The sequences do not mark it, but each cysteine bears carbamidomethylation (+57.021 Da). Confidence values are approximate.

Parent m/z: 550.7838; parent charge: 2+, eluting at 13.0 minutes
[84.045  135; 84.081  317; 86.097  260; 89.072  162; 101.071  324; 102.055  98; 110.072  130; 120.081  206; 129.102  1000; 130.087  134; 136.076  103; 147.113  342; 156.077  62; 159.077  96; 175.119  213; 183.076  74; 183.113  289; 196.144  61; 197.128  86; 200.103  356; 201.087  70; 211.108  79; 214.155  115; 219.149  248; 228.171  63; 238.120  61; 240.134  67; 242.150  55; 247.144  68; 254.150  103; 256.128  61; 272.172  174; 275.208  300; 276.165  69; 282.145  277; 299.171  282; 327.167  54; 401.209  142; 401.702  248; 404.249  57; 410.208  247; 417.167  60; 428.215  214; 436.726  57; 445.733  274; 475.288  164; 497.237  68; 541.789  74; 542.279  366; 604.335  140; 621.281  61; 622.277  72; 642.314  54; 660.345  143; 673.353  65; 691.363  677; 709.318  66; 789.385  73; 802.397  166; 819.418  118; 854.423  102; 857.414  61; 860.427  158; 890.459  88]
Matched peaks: 147.113: y1, 275.208: y2, 404.249: y3, 475.288: y4, 604.335: y5, 691.363: y6, 819.418: y7, 890.459: y8, 445.733: y8^2, 211.108: b2, 282.145: b3, 410.208: b4, 497.237: b5, 129.102: y1-18, 130.087: y1-17, 673.353: y6-18, 802.397: y7-17, 401.209: y7-18^2, 401.702: y7-17^2, 436.726: y8-18^2, 84.045: a1, 183.113: a2, 254.150: a3, 183.076: internal EA-18, 200.103: internal AQ, 201.087: internal EA, 299.171: internal VAQ, 84.081: immonium K-17, 101.071: immonium Q, 102.055: immonium E
ID: (pyro)-QVAQSEAEKK
Match probability: 99%
Mods: cyclisation to pyroglutamate on the N-terminus
Molecular formula: C46H77N13O18
Calculated mass: 1099.5510 Da
Precursor error: +1.9 ppm
Organism: Homo sapiens
Precursor neutral mass: 1099.553 Da
Order not shown by the fragments: Q1-V2

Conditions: The origin of the sample is Homo sapiens. Recorded for this sample: treatment: bait: biotinylated LINC00955 RNA probe. Proteolytic enzyme: trypsin. Acquired on Q Exactive HF with HCD.